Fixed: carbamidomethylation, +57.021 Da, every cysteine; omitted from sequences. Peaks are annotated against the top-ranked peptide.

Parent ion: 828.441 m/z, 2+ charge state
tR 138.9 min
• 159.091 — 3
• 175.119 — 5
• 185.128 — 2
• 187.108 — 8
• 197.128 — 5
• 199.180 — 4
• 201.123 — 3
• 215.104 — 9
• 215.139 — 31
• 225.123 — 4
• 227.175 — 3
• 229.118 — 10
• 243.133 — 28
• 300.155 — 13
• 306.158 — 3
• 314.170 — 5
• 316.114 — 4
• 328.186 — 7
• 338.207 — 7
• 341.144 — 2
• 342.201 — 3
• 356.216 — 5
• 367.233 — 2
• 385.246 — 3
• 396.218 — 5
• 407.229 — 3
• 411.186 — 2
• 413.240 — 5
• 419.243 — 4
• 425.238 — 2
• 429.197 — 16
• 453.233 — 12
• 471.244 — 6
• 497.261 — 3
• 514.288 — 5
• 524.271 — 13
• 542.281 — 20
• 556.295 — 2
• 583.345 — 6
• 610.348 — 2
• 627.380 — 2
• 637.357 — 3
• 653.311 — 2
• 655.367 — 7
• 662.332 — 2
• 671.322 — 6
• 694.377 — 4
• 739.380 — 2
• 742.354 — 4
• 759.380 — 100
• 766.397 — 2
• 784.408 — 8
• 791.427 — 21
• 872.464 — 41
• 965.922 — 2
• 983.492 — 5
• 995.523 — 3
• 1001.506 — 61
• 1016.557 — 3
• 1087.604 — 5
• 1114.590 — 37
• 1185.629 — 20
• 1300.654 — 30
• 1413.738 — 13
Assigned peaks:
y1 175.119
int AL 185.128
int IL-CO 199.180
int LD-CO 201.123
a2 215.139
b2-H2O 225.123
int IL 227.175
int LD 229.118
b2 243.133
int LDA 300.155
y2 306.158
int ALE 314.170
b3-H2O 338.207
int PNE 341.144
int ILD 342.201
b3 356.216
int ILDA 413.240
y3 419.243
int DALE 429.197
b4-H2O 453.233
b4 471.244
a5 514.288
b5-H2O 524.271
b5 542.281
b6-H2O 637.357
b6 655.367
y5 662.332
y6-NH3 742.354
y6 759.380
b7-H2O 766.397
b7 784.408
y7 872.464
y8-H2O 983.492
y8 1001.506
y9 1114.590
y10 1185.629
y11 1300.654
y12 1413.738
Likeliest peptide: EILDALEIPNEIMR - very high
Formula: C72H122N18O24S
Calculated mass: 1654.8600 Da
Bond coverage: 11 of 13
Source protein: Phenylalanine--tRNA ligase beta subunit (pheT, O67620)
Location: 421-434
Stretches of unproven order: E1-I2, N10-E11

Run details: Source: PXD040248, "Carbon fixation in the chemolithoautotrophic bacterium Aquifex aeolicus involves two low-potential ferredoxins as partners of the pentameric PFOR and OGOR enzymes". The sample derives from Aquifex aeolicus. Cells lysed, total soluble and membrane proteins solubilised in 5% SDS, trypsin digested on S-Trap micro columns; nano-LC C18 (EASY-spray) on Q Exactive Plus, top-10 data-dependent acquisition, Proteome Discoverer/Sequest search. Experimental condition: strain: VF5; material: cells; medium: SME mineral medium with thiosulfate under H2/CO2; time: late exponential phase; extract: total protein extract (5% SDS), S-Trap digestion. Proteins were proteolysed with trypsin. The fragmentation method was HCD.